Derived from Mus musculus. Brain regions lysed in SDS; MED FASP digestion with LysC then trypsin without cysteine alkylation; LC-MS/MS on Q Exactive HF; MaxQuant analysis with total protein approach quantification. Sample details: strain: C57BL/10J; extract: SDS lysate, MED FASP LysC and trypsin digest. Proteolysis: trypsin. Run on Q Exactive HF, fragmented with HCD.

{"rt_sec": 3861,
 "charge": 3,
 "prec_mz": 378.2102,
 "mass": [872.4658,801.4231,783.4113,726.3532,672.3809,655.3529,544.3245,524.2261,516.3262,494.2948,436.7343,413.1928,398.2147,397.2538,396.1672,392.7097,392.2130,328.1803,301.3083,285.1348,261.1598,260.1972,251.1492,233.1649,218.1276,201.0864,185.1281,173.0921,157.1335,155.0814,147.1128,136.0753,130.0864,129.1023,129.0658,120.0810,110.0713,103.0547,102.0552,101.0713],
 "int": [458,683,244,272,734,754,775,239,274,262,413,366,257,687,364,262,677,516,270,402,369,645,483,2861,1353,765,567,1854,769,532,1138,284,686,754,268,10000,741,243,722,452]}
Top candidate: FLAEQFHLK
ID confidence: 99%
Modifications: none
Molecular formula: C55H81N13O13
Theoretical neutral mass: 1131.6077 Da
Mass error: +1.0 ppm
Intensity explained: 86%
Backbone bonds with an ion: 7 of 8
From protein: TBC1 domain family member 1 (Tbc1d1, Q60949)
Protein's organism: Mus musculus
Neutral mass: 1131.609 Da
Peak identities: 101.0713 [imm Q] | 102.0552 [imm E] | 110.0713 [imm H] | 120.0810 [imm F] | 129.1023 [y1-H2O] | 130.0864 [y1-NH3] | 147.1128 [y1] | 157.1335 [int(LA-CO)] | 173.0921 [int(AE-CO)] | 185.1281 [int(LA)] | 201.0864 [int(AE)] | 233.1649 [a2] | 251.1492 [int(HL)] | 260.1972 [y2] | 261.1598 [b2] | 285.1348 [int(FH)] | 328.1803 [y5-NH3^2] | 392.2130 [y6-H2O^2] | 397.2538 [y3] | 413.1928 [int(QFH)] | 436.7343 [y7^2] | 544.3245 [y4] | 655.3529 [y5-NH3] | 672.3809 [y5] | 783.4113 [y6-H2O] | 801.4231 [y6] | 872.4658 [y7]